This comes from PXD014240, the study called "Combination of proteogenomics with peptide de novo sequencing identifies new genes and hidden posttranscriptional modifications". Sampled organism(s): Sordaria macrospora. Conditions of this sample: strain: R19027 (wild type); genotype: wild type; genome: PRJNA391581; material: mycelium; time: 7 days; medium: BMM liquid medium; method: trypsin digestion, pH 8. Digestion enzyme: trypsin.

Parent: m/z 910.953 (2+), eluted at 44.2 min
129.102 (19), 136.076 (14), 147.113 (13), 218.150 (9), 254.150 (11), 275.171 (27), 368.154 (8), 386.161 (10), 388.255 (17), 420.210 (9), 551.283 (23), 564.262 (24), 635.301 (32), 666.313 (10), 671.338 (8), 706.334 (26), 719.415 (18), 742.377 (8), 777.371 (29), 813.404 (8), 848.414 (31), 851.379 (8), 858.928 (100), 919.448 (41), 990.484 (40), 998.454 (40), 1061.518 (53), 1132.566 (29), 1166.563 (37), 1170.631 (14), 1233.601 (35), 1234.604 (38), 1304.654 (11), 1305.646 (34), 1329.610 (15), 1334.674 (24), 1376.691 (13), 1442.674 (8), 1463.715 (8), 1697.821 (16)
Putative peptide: LSASSAATAAAAAAAAGSSEGK (prob. 99%)
Molecular formula: C73H125N23O31; Monoisotopic mass: 1819.8912 Da; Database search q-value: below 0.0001; Neutral mass: 1819.891 Da; Order taken from the database: L1-A6, G17-S18, S19-G21
Interpreted peaks: 147.113 (y1 +K) | 420.210 (y4 +SEG) | 564.262 (y6 +GS) | 635.301 (y7 +A) | 706.334 (y8 +A) | 777.371 (y9 +A) | 848.414 (y10 +A) | 919.448 (y11 +A) | 990.484 (y12 +A) | 1061.518 (y13 +A) | 1132.566 (y14 +A) | 1233.601 (y15 +T) | 1304.654 (y16 +A) | 129.102 (y1-18) | 254.150 (b3-18) | 671.338 (b8-18) | 742.377 (b9-18) | 813.404 (b10-18) | 1234.604 (y15 iso1)